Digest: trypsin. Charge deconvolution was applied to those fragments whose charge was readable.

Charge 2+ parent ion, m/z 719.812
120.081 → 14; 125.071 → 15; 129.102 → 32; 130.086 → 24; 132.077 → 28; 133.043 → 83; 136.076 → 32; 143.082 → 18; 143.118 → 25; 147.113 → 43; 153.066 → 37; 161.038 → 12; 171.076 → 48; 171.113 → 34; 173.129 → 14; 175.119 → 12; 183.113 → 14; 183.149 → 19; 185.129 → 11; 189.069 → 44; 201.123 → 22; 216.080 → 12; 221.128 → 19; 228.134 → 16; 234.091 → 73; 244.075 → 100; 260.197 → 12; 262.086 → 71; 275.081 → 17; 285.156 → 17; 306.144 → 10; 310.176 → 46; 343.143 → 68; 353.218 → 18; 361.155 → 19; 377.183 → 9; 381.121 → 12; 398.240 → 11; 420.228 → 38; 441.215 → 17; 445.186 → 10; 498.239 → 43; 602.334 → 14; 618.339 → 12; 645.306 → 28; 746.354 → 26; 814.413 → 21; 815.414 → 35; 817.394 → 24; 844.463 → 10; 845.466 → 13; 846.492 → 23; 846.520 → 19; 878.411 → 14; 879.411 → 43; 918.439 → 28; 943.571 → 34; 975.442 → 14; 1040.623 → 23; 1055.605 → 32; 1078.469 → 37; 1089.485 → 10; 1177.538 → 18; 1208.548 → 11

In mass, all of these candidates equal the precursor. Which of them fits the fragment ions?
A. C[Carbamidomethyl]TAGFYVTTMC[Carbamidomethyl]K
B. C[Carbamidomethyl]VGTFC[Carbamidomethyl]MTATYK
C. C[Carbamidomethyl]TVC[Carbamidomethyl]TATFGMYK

C. Counting the matched b and y ions gives 3 for A, 2 for B and 12 for C.

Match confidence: 99%
Peaks accounted for: b2-H2O at 244.08, a1 at 133.04, a2 at 234.09, b2 at 262.09, b3-H2O at 343.14, y2 at 310.18, GM internal at 189.07, y4 at 498.24, y1 at 147.11, y9 at 1078.47, y1-H2O at 129.10, imm(Y) at 136.08, y8 at 918.44, y5 at 645.31, y6 at 746.35, y7 at 817.39, y1-NH3 at 130.09, TV internal at 201.12, b3 at 361.16, y10 at 1177.54, y3 at 441.22, imm(F) at 120.08, TV-CO internal at 173.13, TV-H2O internal at 183.11, TFG internal at 306.14, ATFG internal at 377.18